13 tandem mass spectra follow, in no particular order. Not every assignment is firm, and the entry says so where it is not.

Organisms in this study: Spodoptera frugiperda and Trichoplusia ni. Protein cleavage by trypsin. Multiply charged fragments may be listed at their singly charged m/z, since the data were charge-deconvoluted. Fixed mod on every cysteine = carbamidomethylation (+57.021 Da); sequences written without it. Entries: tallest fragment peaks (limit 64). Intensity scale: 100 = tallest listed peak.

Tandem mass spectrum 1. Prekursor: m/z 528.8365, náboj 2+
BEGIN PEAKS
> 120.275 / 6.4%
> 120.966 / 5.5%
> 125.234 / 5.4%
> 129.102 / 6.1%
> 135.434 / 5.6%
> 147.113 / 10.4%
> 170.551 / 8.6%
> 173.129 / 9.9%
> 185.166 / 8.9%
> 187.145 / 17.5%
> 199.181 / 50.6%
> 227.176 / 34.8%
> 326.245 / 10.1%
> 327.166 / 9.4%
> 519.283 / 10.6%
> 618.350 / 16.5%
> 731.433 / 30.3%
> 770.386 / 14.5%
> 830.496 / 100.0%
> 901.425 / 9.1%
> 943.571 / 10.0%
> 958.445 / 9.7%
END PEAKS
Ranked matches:
1) IIVLVTDVGK	99%
Elemental formula: C49H89N11O14
Backbone bonds with an ion: 6 of 9
Peaks accounted for:
129.10: y1-H2O
147.11: y1
199.18: a2
227.18: b2
326.25: b3
519.28: y5
618.35: y6
731.43: y7
830.50: y8
943.57: y9

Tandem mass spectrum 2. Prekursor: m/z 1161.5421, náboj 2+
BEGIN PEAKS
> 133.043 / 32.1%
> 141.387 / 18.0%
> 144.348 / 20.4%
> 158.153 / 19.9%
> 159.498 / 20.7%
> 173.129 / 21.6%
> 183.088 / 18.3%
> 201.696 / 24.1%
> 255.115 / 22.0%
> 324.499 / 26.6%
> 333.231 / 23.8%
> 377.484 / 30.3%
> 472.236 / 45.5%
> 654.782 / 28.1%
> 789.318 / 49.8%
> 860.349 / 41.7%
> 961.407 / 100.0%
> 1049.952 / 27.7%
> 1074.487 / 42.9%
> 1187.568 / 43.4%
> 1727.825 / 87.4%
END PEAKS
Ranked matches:
1) SLCFSPDSQLLLTASDDGHMK	90%
Elemental formula: C98H156N26O35S2
Backbone bonds with an ion: 7 of 20
Peaks accounted for:
133.04: imm(C(cam))
173.13: a2
472.24: y4
789.32: y7
860.35: y8
961.41: y9
1074.49: y10
1187.57: y11
1727.83: y16

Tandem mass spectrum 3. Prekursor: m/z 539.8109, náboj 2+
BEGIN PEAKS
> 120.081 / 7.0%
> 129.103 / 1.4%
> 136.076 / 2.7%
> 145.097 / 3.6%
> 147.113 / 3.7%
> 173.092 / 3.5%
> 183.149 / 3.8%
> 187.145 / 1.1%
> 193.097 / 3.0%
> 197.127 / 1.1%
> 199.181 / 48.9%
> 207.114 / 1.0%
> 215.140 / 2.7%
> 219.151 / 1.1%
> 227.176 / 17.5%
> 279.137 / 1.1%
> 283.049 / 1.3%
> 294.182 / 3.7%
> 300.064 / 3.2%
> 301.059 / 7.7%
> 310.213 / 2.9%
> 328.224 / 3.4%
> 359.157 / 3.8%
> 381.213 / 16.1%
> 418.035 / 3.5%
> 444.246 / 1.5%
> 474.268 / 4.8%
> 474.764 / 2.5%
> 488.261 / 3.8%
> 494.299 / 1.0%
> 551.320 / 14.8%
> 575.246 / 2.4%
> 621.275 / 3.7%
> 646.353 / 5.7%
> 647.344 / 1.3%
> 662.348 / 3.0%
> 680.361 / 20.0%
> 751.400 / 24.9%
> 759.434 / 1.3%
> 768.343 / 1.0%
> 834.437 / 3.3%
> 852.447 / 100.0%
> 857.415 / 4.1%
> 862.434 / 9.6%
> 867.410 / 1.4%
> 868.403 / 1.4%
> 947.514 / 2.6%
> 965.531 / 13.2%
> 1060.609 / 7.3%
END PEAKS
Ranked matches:
1) LLTAEGISFK	99%
Elemental formula: C50H83N11O15
Backbone bonds with an ion: 9 of 9
Peaks accounted for:
120.08: imm(F)
129.10: y1-H2O
145.10: internal TA-CO
147.11: y1
173.09: internal TA
187.15: internal LT-CO
197.13: internal LT-H2O
199.18: a2
215.14: internal LT
227.18: b2
294.18: y2
310.21: b3-H2O
328.22: b3
359.16: internal TAEG
381.21: y3
474.27: y9-H2O²⁺
494.30: y4
551.32: y5
662.35: y6-H2O
680.36: y6
751.40: y7
834.44: y8-H2O
852.45: y8
947.51: y9-H2O
965.53: y9

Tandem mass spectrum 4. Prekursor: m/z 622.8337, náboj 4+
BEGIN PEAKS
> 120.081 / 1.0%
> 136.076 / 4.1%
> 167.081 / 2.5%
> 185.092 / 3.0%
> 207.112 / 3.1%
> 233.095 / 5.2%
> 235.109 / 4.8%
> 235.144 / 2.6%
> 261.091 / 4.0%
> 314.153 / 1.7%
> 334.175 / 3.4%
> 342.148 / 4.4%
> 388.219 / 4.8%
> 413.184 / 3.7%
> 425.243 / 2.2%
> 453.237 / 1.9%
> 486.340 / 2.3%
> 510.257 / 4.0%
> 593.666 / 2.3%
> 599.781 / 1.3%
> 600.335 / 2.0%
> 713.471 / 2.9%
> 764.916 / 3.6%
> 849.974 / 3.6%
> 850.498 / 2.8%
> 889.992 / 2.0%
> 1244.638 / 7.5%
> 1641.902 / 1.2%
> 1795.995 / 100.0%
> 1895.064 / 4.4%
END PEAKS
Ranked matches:
1) EMVAYVPGIGHNLQEHNIVLVR	90%
Elemental formula: C111H178N32O31S
Backbone bonds with an ion: 7 of 21
Peaks accounted for:
136.08: imm(Y)
207.11: internal AY-CO
233.10: a2
235.11: internal AY
261.09: b2
334.18: internal VAY
342.15: b3-H2O
413.18: b4-H2O
486.34: y4
713.47: y6
764.92: y13²⁺
849.97: y15²⁺
889.99: y16-NH3²⁺
1796.00: y16
1895.06: y17

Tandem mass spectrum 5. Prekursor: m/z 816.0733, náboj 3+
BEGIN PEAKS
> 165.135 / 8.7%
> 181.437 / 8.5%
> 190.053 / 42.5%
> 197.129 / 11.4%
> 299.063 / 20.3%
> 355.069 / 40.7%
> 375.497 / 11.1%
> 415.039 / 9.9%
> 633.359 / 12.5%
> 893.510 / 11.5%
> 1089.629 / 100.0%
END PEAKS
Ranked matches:
1) [Acetyl]-M[Oxidation]EEEDPVVQEIPVFLSQSLAK	60%
Peaks accounted for:
190.05: b1
197.13: internal PV
633.36: y6
893.51: y8
1089.63: y10

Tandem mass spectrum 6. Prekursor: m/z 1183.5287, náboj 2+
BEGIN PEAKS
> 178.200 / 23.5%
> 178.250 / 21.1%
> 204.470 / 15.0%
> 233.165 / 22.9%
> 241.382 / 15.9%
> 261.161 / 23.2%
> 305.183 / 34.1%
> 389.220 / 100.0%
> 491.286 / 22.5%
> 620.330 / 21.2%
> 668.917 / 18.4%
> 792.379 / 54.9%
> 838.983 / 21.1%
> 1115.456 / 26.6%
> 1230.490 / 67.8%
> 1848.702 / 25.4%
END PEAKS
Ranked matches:
1) LFQIQDDYIDCYGDESVTGK	90%
Elemental formula: C103H152N24O38S
Backbone bonds with an ion: 8 of 19
Peaks accounted for:
233.17: a2
261.16: b2
305.18: y3
389.22: b3
491.29: y5
620.33: y6
792.38: y8
1115.46: y10
1230.49: y11

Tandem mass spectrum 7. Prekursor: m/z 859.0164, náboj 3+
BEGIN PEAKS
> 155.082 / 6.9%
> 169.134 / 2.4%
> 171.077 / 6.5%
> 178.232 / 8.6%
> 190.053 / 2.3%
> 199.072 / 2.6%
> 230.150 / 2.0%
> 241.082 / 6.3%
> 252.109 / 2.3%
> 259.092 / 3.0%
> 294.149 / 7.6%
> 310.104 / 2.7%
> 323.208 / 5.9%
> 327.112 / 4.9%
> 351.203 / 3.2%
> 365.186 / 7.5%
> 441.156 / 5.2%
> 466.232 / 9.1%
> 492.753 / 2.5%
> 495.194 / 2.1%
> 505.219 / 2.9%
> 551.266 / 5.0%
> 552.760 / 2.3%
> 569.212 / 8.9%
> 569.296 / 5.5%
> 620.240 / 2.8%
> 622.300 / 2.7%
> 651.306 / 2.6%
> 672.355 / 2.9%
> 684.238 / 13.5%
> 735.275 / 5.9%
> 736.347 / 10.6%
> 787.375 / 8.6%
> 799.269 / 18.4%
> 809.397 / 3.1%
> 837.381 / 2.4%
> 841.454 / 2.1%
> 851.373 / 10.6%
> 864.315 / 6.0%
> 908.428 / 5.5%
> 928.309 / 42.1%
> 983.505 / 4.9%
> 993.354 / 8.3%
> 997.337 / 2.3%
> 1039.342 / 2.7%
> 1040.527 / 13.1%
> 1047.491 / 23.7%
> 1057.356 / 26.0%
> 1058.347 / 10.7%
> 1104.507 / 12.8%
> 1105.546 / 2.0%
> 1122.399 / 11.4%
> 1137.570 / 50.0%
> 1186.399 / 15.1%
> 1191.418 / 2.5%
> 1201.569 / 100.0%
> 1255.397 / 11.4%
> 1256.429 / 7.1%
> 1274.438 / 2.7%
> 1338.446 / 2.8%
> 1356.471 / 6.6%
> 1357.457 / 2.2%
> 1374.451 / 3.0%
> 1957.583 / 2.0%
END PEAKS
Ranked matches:
1) [Acetyl]-M[Oxidation]HNQDDEEESTPGPVDNAWAM[Oxidation]K	99%
Elemental formula: C105H155N29O43S2
Backbone bonds with an ion: 18 of 21
Peaks accounted for:
155.08: internal PG
190.05: b1
230.15: y2-CH4SO
241.08: internal EE-H2O
252.11: internal HN
259.09: internal EE
294.15: y2
327.11: b2
351.20: internal PGPV
365.19: y3
441.16: b3
466.23: internal PGPVD
495.19: internal HNQD
505.22: b4-CH4SO
551.27: y4
552.76: y10²⁺
569.21: b4
620.24: b5-CH4SO
622.30: y5
684.24: b5
735.28: b6-CH4SO
736.35: y6
787.38: y7-CH4SO
799.27: b6
851.37: y7
864.32: b7-CH4SO
928.31: b7
993.35: b8-CH4SO
1039.34: b8-H2O
1047.49: y9
1057.36: b8
1104.51: y10
1122.40: b9-CH4SO
1137.57: y11-CH4SO
1186.40: b9
1201.57: y11
1356.47: b11-H2O
1357.46: b11-NH3

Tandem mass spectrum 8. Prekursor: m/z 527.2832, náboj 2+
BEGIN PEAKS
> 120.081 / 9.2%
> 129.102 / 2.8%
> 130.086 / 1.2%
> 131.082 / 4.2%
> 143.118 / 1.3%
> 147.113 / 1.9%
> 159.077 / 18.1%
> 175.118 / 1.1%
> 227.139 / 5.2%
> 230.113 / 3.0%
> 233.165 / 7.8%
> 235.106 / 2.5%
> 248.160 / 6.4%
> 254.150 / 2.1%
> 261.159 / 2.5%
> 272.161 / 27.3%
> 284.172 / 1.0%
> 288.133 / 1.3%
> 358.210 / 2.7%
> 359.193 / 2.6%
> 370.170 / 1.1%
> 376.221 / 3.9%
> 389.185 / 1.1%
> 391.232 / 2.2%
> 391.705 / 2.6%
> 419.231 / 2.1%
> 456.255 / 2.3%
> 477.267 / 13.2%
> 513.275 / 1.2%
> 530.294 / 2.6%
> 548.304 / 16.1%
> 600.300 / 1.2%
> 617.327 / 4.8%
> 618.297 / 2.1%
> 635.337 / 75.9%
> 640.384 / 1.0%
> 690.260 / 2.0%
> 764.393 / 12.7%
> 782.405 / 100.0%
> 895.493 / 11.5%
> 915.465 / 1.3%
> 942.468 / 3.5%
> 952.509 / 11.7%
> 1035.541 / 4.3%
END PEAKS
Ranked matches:
1) TGLFSATQTK	99%
Elemental formula: C46H76N12O16
Backbone bonds with an ion: 9 of 9
Peaks accounted for:
120.08: imm(F)
129.10: y1-H2O
130.09: y1-NH3
131.08: a2
147.11: y1
159.08: b2
230.11: internal TQ
233.17: internal LF-CO
235.11: internal FS
248.16: y2
254.15: b3-H2O
261.16: internal LF
272.16: b3
358.21: y3-H2O
359.19: y3-NH3
376.22: y3
391.23: a4
391.71: y7²⁺
419.23: b4
477.27: y4
530.29: y5-H2O
548.30: y5
617.33: y6-H2O
635.34: y6
764.39: y7-H2O
782.41: y7
895.49: y8
952.51: y9

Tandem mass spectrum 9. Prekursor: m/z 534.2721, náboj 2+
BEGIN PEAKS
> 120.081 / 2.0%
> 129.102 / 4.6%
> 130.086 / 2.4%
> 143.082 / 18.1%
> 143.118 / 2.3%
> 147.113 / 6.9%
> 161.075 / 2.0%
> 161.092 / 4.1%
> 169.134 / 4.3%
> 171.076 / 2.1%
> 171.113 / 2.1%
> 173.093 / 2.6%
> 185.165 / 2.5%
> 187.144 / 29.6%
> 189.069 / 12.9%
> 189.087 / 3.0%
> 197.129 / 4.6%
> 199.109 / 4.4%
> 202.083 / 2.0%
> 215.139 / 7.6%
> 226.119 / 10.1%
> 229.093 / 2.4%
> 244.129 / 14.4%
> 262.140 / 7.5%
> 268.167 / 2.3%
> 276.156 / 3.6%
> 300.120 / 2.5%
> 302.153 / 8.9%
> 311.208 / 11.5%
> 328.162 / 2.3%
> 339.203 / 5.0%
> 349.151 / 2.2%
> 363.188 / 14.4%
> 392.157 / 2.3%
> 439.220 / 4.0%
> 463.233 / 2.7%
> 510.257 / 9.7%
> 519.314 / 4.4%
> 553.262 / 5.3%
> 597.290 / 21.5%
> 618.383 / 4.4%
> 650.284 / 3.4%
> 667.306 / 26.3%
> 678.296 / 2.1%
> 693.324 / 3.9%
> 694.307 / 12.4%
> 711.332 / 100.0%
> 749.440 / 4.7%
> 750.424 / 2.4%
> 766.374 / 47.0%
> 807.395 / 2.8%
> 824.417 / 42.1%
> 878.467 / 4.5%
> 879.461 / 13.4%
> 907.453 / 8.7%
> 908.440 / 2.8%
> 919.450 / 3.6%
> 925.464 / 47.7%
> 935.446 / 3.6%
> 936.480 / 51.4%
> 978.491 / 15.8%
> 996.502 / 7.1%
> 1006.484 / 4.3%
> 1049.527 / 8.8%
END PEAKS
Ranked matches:
1) AATINSFTDK	99%
Elemental formula: C46H74N12O17
Backbone bonds with an ion: 9 of 9
Peaks accounted for:
120.08: imm(F)
129.10: y1-H2O
130.09: y1-NH3
143.08: b2
147.11: y1
173.09: internal AT
187.14: internal TI-CO
197.13: internal TI-H2O
202.08: internal NS
215.14: internal TI
226.12: b3-H2O
244.13: b3
262.14: y2
339.20: b4-H2O
349.15: internal NSF
363.19: y3
463.23: y8²⁺
510.26: y4
597.29: y5
693.32: y6-H2O
694.31: y6-NH3
711.33: y6
807.40: y7-NH3
824.42: y7
907.45: y8-H2O
908.44: y8-NH3
925.46: y8
978.49: y9-H2O
996.50: y9

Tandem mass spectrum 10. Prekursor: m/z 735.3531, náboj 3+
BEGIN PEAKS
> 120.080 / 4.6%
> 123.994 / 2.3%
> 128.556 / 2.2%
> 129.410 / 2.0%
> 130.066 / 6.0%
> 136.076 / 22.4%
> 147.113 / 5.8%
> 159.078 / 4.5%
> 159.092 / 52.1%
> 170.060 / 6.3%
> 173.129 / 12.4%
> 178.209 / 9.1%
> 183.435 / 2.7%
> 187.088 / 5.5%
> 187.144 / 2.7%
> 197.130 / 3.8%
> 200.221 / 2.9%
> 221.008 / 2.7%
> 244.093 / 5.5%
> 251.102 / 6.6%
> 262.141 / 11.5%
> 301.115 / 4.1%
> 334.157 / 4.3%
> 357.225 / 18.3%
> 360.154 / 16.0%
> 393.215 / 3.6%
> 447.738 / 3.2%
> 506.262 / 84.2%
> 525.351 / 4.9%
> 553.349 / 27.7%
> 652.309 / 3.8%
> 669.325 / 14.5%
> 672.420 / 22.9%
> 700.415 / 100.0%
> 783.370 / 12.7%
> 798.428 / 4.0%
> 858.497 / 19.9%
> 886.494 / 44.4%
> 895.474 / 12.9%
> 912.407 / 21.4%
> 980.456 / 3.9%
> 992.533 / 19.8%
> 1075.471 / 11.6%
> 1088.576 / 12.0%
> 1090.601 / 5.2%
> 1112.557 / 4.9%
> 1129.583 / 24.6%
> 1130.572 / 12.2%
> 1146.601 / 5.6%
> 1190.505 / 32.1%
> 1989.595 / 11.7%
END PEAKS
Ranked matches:
1) TVRPVFWQDYENYPFDK	99%
Elemental formula: C105H142N24O29
Backbone bonds with an ion: 12 of 16
Peaks accounted for:
120.08: imm(F)
136.08: imm(Y)
147.11: y1
159.09: imm(W)
173.13: a2
197.13: internal PV
244.09: internal QD
262.14: y2
334.16: internal FW
357.23: b3
360.15: internal PFD
506.26: y4
525.35: a5
553.35: b5
669.33: y5
672.42: a6
700.42: b6
783.37: y6
858.50: a7
886.49: b7
912.41: y7
1075.47: y8
1112.56: b9-NH3
1129.58: b9
1190.51: y9

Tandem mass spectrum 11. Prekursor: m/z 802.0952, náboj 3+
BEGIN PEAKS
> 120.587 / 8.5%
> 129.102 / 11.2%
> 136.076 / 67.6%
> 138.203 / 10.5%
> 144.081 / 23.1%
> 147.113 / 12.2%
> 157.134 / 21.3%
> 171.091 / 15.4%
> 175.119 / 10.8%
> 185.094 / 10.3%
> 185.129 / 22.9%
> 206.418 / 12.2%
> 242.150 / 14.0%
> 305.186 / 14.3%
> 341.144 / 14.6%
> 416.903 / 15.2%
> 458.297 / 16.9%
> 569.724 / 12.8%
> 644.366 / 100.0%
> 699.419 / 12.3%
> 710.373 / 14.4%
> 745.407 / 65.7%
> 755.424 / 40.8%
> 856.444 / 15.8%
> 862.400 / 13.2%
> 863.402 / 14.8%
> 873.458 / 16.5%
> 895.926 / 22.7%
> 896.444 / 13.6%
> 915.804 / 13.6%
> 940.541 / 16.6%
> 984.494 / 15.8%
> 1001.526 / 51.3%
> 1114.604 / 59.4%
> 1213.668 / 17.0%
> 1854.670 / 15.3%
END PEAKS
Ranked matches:
1) AIVQSGTAVSNYVIQQTPIESAK	90%
Elemental formula: C105H174N28O36
Backbone bonds with an ion: 9 of 22
Peaks accounted for:
129.10: y1-H2O
136.08: imm(Y)
147.11: y1
157.13: a2
185.13: b2
242.15: internal IQ
305.19: y3
644.37: y6
710.37: b8-H2O
745.41: y7
856.44: y8-NH3
873.46: y8
984.49: y9-NH3
1001.53: y9
1114.60: y10
1213.67: y11

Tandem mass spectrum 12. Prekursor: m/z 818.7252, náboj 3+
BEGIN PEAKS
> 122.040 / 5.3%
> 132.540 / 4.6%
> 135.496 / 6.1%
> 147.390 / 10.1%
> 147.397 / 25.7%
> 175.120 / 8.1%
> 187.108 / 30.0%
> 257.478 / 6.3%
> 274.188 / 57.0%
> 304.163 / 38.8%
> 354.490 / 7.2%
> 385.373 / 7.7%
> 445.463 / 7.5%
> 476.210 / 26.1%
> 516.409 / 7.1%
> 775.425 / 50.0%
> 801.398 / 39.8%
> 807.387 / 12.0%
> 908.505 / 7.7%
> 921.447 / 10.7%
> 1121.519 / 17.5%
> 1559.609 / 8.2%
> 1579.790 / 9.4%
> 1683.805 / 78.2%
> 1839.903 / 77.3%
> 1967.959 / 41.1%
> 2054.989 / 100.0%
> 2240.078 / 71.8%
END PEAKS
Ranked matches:
1) DVGGASGAGVAQGGVLGGAREPDGDER	90%
Elemental formula: C98H160N34O40
Backbone bonds with an ion: 8 of 26
Peaks accounted for:
175.12: y1
187.11: a2
304.16: y2
476.21: y4
1683.81: y17
1839.90: y19
1967.96: y21
2054.99: y22
2240.08: y25

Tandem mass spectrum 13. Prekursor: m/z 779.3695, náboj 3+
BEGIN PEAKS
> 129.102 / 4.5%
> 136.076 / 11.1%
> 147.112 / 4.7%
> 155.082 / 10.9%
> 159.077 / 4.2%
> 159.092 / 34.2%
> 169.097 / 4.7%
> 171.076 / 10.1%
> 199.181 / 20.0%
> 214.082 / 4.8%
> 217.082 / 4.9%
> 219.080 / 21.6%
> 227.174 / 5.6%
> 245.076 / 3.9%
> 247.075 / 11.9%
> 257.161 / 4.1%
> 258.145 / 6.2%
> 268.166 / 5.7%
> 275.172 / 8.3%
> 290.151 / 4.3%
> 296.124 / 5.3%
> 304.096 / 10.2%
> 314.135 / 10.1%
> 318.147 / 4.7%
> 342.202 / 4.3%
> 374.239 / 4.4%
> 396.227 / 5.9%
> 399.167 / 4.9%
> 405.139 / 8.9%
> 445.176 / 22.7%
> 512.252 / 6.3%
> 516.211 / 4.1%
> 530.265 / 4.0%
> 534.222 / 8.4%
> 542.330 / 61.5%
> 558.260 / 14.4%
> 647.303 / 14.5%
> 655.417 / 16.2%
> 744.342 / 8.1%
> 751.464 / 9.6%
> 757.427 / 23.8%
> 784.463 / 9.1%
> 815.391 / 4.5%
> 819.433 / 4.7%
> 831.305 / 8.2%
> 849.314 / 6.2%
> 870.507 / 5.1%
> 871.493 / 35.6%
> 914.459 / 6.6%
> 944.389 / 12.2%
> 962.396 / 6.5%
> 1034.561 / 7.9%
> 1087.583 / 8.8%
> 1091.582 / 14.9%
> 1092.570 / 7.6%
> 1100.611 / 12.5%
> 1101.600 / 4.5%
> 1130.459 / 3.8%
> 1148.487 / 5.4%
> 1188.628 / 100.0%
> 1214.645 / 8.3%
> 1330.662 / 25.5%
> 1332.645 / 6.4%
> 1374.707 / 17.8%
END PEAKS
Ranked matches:
1) DMGTPSEMIWPGYSELPAVQK	99%
Elemental formula: C104H158N24O33S2
Backbone bonds with an ion: 15 of 20
Peaks accounted for:
129.10: y1-H2O
136.08: imm(Y)
147.11: y1
155.08: internal PG
159.08: internal GT
159.09: imm(W)
169.10: internal PA
217.08: internal SE
219.08: a2
247.08: b2
257.16: y2-H2O
258.15: y2-NH3
268.17: internal PAV
275.17: y2
296.12: internal PSE-H2O
304.10: b3
314.14: internal PSE
318.15: internal PGY
374.24: y3
396.23: internal PAVQ
405.14: b4
445.18: internal PSEM
534.22: internal PGYSE
542.33: y5
558.26: internal PSEMI
647.30: internal PGYSEL
655.42: y6
744.34: internal PSEMIW
784.46: y7
831.31: b8-H2O
849.31: b8
871.49: y8
944.39: b9-H2O
962.40: b9
1034.56: y9
1091.58: y10
1130.46: b10-H2O
1148.49: b10
1188.63: y11
1374.71: y12